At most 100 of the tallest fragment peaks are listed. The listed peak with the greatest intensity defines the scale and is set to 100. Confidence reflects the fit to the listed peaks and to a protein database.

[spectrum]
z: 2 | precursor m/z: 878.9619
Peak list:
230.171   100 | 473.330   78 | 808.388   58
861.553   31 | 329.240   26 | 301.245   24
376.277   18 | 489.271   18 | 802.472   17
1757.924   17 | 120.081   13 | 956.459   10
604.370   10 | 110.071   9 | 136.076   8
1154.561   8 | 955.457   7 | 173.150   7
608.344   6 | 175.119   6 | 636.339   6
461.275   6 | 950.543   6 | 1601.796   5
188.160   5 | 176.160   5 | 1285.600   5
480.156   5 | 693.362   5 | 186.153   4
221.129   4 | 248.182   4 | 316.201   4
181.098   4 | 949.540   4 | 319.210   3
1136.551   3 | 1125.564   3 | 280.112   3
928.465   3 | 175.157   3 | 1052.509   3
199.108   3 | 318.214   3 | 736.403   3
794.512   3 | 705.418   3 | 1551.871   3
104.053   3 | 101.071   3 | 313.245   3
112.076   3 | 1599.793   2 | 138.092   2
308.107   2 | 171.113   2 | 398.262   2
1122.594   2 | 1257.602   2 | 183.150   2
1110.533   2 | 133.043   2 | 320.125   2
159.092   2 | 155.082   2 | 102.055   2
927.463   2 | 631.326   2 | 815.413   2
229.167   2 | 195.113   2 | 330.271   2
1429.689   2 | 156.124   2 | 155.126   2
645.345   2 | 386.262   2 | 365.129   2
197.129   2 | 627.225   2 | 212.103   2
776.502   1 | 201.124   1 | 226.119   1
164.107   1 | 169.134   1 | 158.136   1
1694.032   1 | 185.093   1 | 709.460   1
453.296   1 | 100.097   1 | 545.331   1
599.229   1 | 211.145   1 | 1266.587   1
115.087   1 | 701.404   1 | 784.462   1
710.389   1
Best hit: [+229.1629]-VC[+57.0215]FGDFPTMPK[+229.1629] (99%)
Modifications: a TMT 6/10/11-plex tag on the N-terminus, carbamidomethylation on C2 and a TMT 6/10/11-plex tag on K11
Theoretical neutral mass: 1755.9094 Da
Matched intensity: 64%
Cleavages seen: 10 of 10
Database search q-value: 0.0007
Organism: Homo sapiens
Measured neutral mass: 1755.909 Da
Residues the ladder does not order: none
Ions assigned: 376.28: y1 +K[+229.1629], 473.33: y2 +P, 604.37: y3 +M, 705.42: y4 +T, 802.47: y5 +P, 949.54: y6 +F, 329.24: b1 +[+229.1629]-V, 489.27: b2 +C[+57.0215], 636.34: b3 +F, 693.36: b4 +G, 808.39: b5 +D, 955.46: b6 +F, 1052.51: b7 +P, 784.46: y5-H2O, 1266.59: b9-H2O, 301.25: a1, 461.28: a2, 608.34: a3, 927.46: a6, 171.11: internal PT-CO, 181.10: internal PT-H2O, 199.11: internal PT, 280.11: internal C[+57.0215]F-CO, 308.11: internal C[+57.0215]F, 320.13: internal FGD, 365.13: internal C[+57.0215]FG, 480.16: internal C[+57.0215]FGD, 104.05: Imm-M, 120.08: Imm-F, 133.04: Imm-C(cam), 230.17: whole tag

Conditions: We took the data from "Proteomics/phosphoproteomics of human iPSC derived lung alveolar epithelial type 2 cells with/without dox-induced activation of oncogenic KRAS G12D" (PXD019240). The biological material was derived from Homo sapiens. Peptides were generated by digestion with trypsin. Data acquired on Q Exactive HF-X. Processing: isotope clusters collapsed and converted to charge 1; other peaks left as measured.